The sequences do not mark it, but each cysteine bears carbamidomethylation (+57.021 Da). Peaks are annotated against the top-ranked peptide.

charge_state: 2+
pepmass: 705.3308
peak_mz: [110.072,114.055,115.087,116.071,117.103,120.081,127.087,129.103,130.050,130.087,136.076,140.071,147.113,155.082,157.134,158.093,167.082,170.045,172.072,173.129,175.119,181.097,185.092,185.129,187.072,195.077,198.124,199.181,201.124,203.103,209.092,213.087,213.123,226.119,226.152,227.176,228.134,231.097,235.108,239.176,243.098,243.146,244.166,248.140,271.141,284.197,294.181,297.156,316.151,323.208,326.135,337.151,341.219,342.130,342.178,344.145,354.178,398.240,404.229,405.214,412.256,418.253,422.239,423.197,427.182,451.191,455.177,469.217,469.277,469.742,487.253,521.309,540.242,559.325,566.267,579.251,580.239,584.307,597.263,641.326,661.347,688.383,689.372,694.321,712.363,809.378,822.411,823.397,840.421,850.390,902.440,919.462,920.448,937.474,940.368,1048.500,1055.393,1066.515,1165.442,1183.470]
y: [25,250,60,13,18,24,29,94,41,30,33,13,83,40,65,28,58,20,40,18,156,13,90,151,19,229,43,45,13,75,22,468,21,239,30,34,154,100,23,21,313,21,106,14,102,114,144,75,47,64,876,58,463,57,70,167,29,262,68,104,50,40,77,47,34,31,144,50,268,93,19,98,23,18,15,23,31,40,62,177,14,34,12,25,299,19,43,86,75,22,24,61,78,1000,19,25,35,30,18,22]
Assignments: 114.055 (b(1)), 127.087 (internal-GP-CO), 129.103 (y(1)-H2O), 130.087 (y(1)-NH3), 147.113 (y(1)), 155.082 (internal-GP), 187.072 (internal-DA), 198.124 (internal-PQ-CO), 203.103 (internal-ET-CO), 213.087 (internal-ET-H2O), 226.119 (internal-PQ), 231.097 (internal-ET), 243.098 (b(2)), 244.166 (y(2)), 297.156 (internal-PQA), 316.151 (a(3)), 323.208 (y(3)-H2O), 326.135 (b(3)-H2O), 341.219 (y(3)), 344.145 (b(3)), 354.178 (internal-PQAG), 398.240 (y(4)), 455.177 (b(4)-H2O), 469.277 (y(5)), 540.242 (internal-PQAGDA), 584.307 (y(6)), 641.326 (y(7)), 712.363 (y(8)), 822.411 (y(9)-H2O), 823.397 (y(9)-NH3), 840.421 (y(9)), 919.462 (y(10)-H2O), 920.448 (y(10)-NH3), 937.474 (y(10)), 1048.500 (y(11)-H2O), 1066.515 (y(11))
Putative IDs:
* [Acetyl]-AETEPQAGDAGPPK	very strong
PTMs: acetylation on the N-terminus | Molecular formula: C59H92N16O24 | Theoretical neutral mass: 1408.6470 Da | Mass error: +0.0 ppm | Share of listed intensity explained: 66% | Residues the ladder does not order: none

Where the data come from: Species listed for the study: Spodoptera frugiperda and Trichoplusia ni. Conditions of this sample: strain: Sf21; material: cells; extract: tryptic peptides, high pH reversed-phase prefractionated; method: MaxQuant Andromeda peak list, HCD FTMS. Proteins were subjected to digestion with trypsin. The peak lists were processed by MaxQuant, which moves fragments of known charge to their 1+ m/z.